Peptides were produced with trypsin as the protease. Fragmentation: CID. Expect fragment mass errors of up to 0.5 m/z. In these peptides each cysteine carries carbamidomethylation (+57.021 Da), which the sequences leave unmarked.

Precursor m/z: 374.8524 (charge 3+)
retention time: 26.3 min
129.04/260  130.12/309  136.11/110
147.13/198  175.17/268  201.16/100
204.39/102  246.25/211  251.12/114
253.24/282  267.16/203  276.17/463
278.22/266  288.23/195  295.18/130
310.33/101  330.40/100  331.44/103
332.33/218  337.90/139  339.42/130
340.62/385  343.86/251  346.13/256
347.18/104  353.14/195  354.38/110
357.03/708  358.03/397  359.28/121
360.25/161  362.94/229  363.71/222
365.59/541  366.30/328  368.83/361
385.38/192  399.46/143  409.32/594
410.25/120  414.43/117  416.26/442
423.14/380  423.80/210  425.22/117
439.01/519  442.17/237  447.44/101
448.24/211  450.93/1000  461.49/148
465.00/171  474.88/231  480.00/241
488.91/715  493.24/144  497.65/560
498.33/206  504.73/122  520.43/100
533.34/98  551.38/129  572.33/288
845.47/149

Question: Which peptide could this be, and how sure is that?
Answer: HKLGDYMMK - 0.99

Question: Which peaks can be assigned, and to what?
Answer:
488.91 b8²⁺
409.32 y3
276.17 b5²⁺
423.14 b7²⁺
368.83 p-H2O³⁺
572.33 y4
278.22 y2
147.13 y1
845.47 b7
493.24 y8²⁺
551.38 b5
410.25 y3 13C
136.11 immonium Y

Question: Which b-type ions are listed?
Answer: b5, b7 and b8.

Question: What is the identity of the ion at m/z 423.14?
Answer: Ion b7²⁺ is the peak at m/z 423.14: the first 7 residues (HKLGDYM), charge 2+.

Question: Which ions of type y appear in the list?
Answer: y1, y2, y3, y4 and y8.

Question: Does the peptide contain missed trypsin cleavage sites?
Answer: Yes, 1: after K2.